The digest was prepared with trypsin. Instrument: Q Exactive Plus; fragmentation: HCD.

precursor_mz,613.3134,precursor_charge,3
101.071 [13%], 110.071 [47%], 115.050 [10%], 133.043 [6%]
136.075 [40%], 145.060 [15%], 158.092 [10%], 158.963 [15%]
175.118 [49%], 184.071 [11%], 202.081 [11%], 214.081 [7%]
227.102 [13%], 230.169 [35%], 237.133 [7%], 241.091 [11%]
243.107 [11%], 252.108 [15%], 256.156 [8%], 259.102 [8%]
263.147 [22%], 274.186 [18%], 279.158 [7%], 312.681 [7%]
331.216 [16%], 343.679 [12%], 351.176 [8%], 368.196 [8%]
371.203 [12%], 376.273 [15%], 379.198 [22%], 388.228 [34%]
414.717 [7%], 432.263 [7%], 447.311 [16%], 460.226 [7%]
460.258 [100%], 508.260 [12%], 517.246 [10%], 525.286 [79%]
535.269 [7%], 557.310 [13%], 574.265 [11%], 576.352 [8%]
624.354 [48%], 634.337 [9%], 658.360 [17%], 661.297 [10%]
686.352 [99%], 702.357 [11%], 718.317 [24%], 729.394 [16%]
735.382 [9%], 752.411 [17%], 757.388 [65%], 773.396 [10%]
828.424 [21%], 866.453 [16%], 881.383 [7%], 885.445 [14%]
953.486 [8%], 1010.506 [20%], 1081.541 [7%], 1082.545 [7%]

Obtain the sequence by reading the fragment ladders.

The precursor ion at m/z 613.3134 carries charge 3+, so its neutral mass is 1836.918 Da.

Reading from the C-terminal end, the y series starts at water plus a proton (19.018):
y1 175.118: +156.100 = R
y2 274.186: +99.068 = V
y3 388.228: +114.042 = N
y4 525.286: +137.058 = H
y5 624.354: +99.068 = V
y6 752.411: +128.057 = Q
y7 866.453: +114.042 = N
y8 953.486: +87.033 = S
y9 1010.506: +57.020 = G
y10 1081.541: +71.035 = A
Step from the last y ion to MH+: 756.38 = a gap, not read here

b series (read from the N-terminus; start 1.007, a proton):
b1 331.216: +330.209 = T with the terminal +229.16
b2 460.258: +129.042 = E
b3 557.310: +97.052 = P
b4 686.352: +129.042 = E
b5 757.388: +71.036 = A
b6 828.424: +71.036 = A
b7 885.445: +57.021 = G

The peptide matched here is (+229.16)-TEPEAAGSNQVHNVR; its mass is calculated as 1836.928 Da.

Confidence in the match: almost certain, 99%
Assignments:
175.12 y1
274.19 y2
388.23 y3
525.29 y4
263.15 y4++
624.35 y5
312.68 y5++
752.41 y6
866.45 y7
953.49 y8
1010.51 y9
1081.54 y10
460.23 y13+++
331.22 b1
460.26 b2
557.31 b3
686.35 b4
757.39 b5
828.42 b6
885.45 b7
158.09 y1-NH3
371.20 y3-NH3
508.26 y4-NH3
735.38 y6-NH3
368.20 y6-NH3++
432.26 a2
658.36 a4
729.39 a5
145.06 int. GS
184.07 int. SN-H2O
202.08 int. SN
227.10 int. EP
237.13 int. VH
241.09 int. GSN-H2O
243.11 int. NQ
252.11 int. HN
259.10 int. GSN
351.18 int. VHN
101.07 immonium Q
110.07 immonium H
230.17 intact tag
1082.55 y10 M+1